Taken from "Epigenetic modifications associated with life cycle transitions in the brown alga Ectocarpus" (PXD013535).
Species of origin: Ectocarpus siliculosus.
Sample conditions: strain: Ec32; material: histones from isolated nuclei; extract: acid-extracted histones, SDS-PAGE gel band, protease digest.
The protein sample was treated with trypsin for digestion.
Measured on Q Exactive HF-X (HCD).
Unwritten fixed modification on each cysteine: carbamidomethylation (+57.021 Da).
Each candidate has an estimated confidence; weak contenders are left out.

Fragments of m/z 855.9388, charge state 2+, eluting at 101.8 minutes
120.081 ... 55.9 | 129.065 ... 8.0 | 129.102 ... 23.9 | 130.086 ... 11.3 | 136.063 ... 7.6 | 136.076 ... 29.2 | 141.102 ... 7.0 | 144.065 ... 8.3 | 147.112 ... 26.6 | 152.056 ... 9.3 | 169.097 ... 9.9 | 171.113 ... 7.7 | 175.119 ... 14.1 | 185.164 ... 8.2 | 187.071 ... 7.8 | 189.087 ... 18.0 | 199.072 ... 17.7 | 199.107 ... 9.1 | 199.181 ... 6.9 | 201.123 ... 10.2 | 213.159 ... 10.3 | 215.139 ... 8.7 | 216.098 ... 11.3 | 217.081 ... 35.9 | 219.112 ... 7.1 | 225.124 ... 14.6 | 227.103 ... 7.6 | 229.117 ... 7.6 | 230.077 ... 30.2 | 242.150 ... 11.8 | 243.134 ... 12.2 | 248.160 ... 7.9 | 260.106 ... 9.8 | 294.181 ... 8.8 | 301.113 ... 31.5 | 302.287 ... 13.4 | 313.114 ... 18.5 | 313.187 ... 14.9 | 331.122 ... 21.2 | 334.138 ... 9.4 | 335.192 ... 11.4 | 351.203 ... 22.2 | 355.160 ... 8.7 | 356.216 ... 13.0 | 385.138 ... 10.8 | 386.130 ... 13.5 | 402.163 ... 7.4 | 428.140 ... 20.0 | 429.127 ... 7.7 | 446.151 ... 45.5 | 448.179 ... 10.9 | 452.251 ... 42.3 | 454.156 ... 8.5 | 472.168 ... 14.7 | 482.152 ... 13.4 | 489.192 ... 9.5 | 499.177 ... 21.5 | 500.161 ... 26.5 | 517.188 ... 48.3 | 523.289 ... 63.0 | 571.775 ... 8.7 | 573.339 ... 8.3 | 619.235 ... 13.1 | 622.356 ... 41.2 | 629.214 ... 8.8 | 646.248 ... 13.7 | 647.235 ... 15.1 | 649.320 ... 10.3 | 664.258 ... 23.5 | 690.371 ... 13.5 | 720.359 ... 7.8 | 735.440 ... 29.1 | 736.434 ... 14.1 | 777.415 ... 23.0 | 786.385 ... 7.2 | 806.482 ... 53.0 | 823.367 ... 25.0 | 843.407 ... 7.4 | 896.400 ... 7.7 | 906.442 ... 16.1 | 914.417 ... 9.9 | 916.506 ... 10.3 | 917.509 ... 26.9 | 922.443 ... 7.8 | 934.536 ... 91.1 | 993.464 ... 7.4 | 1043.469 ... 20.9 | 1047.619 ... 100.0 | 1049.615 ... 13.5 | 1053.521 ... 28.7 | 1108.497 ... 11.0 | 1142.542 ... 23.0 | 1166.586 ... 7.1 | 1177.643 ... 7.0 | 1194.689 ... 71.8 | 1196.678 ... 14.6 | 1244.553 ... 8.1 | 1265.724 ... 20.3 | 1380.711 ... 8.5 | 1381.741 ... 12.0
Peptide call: DTNDAFIQALVATGFK (99%)
Mods: none
Chemical formula: C77H119N19O25
Precursor error: +0.3 ppm
Bond coverage: 14 of 15
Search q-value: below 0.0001
Precursor neutral mass: 1709.863 Da
Fragment matches: {"147.112": "y1", "294.181": "y2", "351.203": "y3", "452.251": "y4", "523.289": "y5", "622.356": "y6", "735.440": "y7", "806.482": "y8", "934.536": "y9", "1047.619": "y10", "1194.689": "y11", "1265.724": "y12", "217.081": "b2", "331.122": "b3", "446.151": "b4", "517.188": "b5", "664.258": "b6", "129.102": "y1-H2O", "130.086": "y1-NH3", "917.509": "y9-NH3", "199.072": "b2-H2O", "313.114": "b3-H2O", "428.140": "b4-H2O", "429.127": "b4-NH3", "499.177": "b5-H2O", "500.161": "b5-NH3", "646.248": "b6-H2O", "647.235": "b6-NH3", "189.087": "a2", "489.192": "a5", "171.113": "int(VA)", "185.164": "int(LV-CO)", "187.071": "int(DA)", "213.159": "int(LV)", "216.098": "int(TN)", "219.112": "int(AF)", "230.077": "int(ND)", "242.150": "int(IQ)", "301.113": "int(NDA)", "313.187": "int(IQA)", "334.138": "int(DAF)", "402.163": "int(TNDA)", "120.081": "immonium F"}